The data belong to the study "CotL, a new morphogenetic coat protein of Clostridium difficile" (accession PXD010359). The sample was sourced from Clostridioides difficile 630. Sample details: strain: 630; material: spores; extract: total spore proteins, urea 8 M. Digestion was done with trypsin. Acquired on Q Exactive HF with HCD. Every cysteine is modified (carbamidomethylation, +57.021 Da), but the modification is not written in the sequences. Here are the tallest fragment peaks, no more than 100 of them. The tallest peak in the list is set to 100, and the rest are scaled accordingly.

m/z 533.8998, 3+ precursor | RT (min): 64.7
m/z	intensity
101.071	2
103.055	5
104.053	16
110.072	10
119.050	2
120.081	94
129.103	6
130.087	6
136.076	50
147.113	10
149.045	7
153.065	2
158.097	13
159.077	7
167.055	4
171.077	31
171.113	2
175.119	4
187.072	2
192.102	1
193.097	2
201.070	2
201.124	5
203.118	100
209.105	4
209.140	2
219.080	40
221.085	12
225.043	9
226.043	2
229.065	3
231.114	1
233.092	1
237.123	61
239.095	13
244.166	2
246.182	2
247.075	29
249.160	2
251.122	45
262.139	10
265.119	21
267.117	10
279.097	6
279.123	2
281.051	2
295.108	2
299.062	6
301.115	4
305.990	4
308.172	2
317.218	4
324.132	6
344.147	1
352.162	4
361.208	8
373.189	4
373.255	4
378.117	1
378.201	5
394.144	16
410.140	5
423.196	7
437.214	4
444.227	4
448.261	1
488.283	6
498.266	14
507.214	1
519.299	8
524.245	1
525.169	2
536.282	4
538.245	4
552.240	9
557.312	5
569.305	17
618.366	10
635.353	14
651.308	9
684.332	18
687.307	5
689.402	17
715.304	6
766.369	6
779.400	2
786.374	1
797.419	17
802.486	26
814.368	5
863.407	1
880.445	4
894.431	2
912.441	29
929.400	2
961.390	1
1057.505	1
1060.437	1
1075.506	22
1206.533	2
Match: FMDMYDLDAHVDK
Assignment confidence: 0.99
Formula: C70H102N16O23S2
Calculated mass: 1598.6745 Da
Mass error: +1.9 ppm
Matched intensity: 41%
Observed mass: 1598.678 Da
Residues whose order the peaks leave open: F1-D3
Ions assigned: 147.113 -> y1, 262.139 -> y2, 361.208 -> y3, 498.266 -> y4, 569.305 -> y5, 684.332 -> y6, 797.419 -> y7, 912.441 -> y8, 1075.506 -> y9, 394.144 -> b3, 129.103 -> y1-H2O, 130.087 -> y1-NH3, 779.400 -> y7-H2O, 894.431 -> y8-H2O, 1057.505 -> y9-H2O, 251.122 -> a2, 308.172 -> int(AHV), 324.132 -> int(DAH), 344.147 -> int(DLD), 352.162 -> int(HVD), 378.117 -> int(MDM), 410.140 -> int(DMY), 423.196 -> int(DAHV), 437.214 -> int(LDAH), 525.169 -> int(DMYD), 104.053 -> imm. M, 110.072 -> imm. H, 120.081 -> imm. F, 136.076 -> imm. Y
Looks chimeric with: TYLAVAMAVK/2 at m/z 533.80, with 246.182 -> y2, 265.119 -> b2, 317.218 -> y3, 378.201 -> b3, 448.261 -> y4, 519.299 -> y5, 618.366 -> y6, 689.402 -> y7, 802.486 -> y8